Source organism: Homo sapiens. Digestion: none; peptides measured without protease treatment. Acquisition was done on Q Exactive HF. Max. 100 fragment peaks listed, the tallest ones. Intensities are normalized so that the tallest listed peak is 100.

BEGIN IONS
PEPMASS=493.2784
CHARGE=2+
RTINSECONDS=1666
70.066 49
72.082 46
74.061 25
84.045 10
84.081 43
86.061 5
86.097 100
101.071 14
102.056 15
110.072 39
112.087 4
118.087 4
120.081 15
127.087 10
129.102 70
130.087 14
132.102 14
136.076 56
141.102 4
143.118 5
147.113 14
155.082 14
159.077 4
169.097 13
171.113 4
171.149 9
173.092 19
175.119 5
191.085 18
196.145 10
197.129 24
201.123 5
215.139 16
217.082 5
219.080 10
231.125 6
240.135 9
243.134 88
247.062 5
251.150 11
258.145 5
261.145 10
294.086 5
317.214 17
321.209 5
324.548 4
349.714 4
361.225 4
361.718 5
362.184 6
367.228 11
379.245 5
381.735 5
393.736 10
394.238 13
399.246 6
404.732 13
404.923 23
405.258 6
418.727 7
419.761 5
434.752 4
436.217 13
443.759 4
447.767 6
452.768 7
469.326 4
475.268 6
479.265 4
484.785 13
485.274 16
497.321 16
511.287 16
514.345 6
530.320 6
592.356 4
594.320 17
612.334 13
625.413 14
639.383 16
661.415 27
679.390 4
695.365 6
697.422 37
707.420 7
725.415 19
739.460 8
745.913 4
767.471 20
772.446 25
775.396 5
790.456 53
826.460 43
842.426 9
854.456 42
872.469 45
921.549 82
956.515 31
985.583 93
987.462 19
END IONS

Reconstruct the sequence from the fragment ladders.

The 2+ precursor at m/z 493.2784 corresponds to a neutral mass of 984.542 Da.

y series, C-terminal residue first, counted from water plus a proton (19.018):
y1 132.102: +113.084 = L/I
y2 261.145: +129.043 = E
y4 511.287: +250.142 = perhaps H + L/I (order unknown)
y5 639.383: +128.096 = K
y6 767.471: +128.088 = K
Subtracting the last y ion from MH+: 218.08 = perhaps A + M(+15.99), or M + S (order unknown)

b fragments, read from the N-terminus, starting with one proton (1.007):
b2 219.080: +218.073 = perhaps A + M(+15.99), or M + S (order unknown)
b4 475.268: +256.188 = perhaps K + K
b5 612.334: +137.066 = H
b6 725.415: +113.081 = L/I
b7 854.456: +129.041 = E
Spacing between the final b ion and MH+ minus water: 113.08 = L/I

Putting the steps together: [218.073]KKHLEL. This is not a full sequence. Any L could be I.

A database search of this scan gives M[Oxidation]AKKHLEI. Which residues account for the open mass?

218.073: M[Oxidation]A, 218.073 by calculation
Calculated mass 984.543 Da; observed 984.542 Da.

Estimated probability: 0.99
Annotation: imm(E-18) (84.045), imm(K-17) (84.081), imm(L/I) (86.097), imm(E) (102.056), imm(H) (110.072), y1 (132.102), b2-64 (155.082), a2 (191.085), b2 (219.080), y2-18 (243.134), y2 (261.145), KHL internal (379.245), b7-18^2 (418.727), y7^2 (419.761), b4 (475.268), y4 (511.287), b5-18 (594.320), b5 (612.334), y5 (639.383), b6-64 (661.415), a6 (697.422), b6 (725.415), y6 (767.471), b7-64 (790.456), a7 (826.460), b7 (854.456)